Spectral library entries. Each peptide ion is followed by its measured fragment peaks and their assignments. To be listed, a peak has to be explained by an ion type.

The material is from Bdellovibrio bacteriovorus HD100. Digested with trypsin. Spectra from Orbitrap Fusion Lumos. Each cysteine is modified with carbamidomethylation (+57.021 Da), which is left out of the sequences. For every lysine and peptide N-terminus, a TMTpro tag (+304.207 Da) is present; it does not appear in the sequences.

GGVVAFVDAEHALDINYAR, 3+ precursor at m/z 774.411
110.071 31% imm. H | 120.081 30% imm. F | 175.119 11% y1 | 209.103 10% int HA | 219.113 3% int AF
219.149 2% int FV-CO | 246.156 2% y2 | 247.143 2% int FV | 249.098 3% int EH-H2O | 267.108 5% int EH
305.215 3% whole tag | 320.135 3% int AEH-H2O | 338.146 7% int AEH | 362.171 11% int FVD | 362.237 3% b1
409.219 3% y3 | 433.208 5% int AFVD | 437.214 4% int HALD | 490.332 7% a3 | 506.234 3% y4-NH3
518.327 39% b3 | 523.262 11% y4 | 536.780 29% y9^2 | 589.401 3% a4 | 592.297 3% y10-H2O^2
617.395 55% b4 | 636.345 56% y5 | 688.432 100% b5 | 693.870 23% b11^2 | 729.389 13% b12^2
751.373 30% y6 | 768.409 4% parent-H2O^3 | 807.503 6% a6 | 835.500 41% b6 | 843.444 14% b14^2
864.456 56% y7 | 918.466 2% y8-NH3 | 934.569 10% b7 | 935.492 86% y8 | 957.010 4% b16^2
1049.596 22% b8 | 1055.526 4% y9-NH3 | 1072.551 47% y9 | 1120.631 10% b9 | 1183.585 4% y10-H2O
1201.594 18% y10 | 1221.683 3% a10 | 1249.673 29% b10 | 1272.630 23% y11 | 1370.639 3% y12-NH3
1387.658 31% y12 | 1486.727 14% y13 | 1633.796 11% y14 | 1704.831 11% y15 | 1803.900 3% y16
Confidence: 0.99

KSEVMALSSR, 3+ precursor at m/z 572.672
245.124 18% y2-NH3 | 262.150 9% y2 | 305.215 21% whole tag | 332.156 11% y3-NH3 | 349.183 16% y3
369.260 20% b1^2 | 412.779 10% b2^2 | 462.266 13% y4 | 477.299 34% b3^2 | 526.833 65% b4^2
566.666 30% parent-H2O^3 | 592.353 53% b5^2 | 627.872 100% b6^2 | 664.344 33% y6 | 684.412 30% b7^2
763.412 53% y7 | 892.455 17% y8 | 979.486 71% y9
Confidence: 0.99